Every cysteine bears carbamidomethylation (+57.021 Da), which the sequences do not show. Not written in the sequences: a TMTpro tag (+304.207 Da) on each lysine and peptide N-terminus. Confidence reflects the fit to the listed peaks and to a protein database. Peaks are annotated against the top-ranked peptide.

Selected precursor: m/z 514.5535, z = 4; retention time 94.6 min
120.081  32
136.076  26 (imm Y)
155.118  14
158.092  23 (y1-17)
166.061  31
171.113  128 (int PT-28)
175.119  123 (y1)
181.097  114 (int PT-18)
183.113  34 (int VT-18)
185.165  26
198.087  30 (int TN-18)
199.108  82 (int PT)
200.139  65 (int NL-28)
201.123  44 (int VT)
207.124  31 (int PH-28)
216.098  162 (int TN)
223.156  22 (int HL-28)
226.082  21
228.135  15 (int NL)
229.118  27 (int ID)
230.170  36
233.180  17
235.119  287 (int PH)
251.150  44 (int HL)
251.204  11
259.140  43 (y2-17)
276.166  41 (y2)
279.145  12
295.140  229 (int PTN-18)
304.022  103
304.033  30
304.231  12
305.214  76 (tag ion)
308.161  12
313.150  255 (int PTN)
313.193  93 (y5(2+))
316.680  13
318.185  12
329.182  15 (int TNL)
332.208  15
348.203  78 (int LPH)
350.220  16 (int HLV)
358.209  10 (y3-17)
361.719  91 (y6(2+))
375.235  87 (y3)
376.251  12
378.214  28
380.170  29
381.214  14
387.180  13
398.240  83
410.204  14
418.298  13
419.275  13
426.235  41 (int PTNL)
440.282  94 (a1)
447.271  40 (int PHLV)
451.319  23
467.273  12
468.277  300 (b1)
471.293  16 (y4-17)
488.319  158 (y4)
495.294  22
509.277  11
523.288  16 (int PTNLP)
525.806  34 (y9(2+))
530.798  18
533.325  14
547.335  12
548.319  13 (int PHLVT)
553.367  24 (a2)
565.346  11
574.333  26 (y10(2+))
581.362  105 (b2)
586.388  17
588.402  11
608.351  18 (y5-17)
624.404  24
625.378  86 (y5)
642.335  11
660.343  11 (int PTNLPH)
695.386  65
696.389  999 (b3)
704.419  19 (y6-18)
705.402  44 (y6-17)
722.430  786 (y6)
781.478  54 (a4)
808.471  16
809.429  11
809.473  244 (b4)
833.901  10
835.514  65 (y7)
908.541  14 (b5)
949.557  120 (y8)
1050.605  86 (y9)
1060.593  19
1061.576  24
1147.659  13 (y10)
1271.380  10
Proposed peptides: {"YIDLVPTNLPHLVTR": "firm"}
Elemental formula: C89[13C]7H156N22[15N]2O25
Monoisotopic mass: 2054.1849 Da
Precursor error: -0.0 ppm
Backbone bonds with an ion: 14 of 14
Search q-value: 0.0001
Observed mass: 2054.185 Da
Order not shown by the fragments: none

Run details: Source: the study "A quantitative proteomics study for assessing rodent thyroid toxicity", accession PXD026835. The sample derives from Rattus norvegicus. Protein cleavage by trypsin. Acquired on Q Exactive HF with HCD.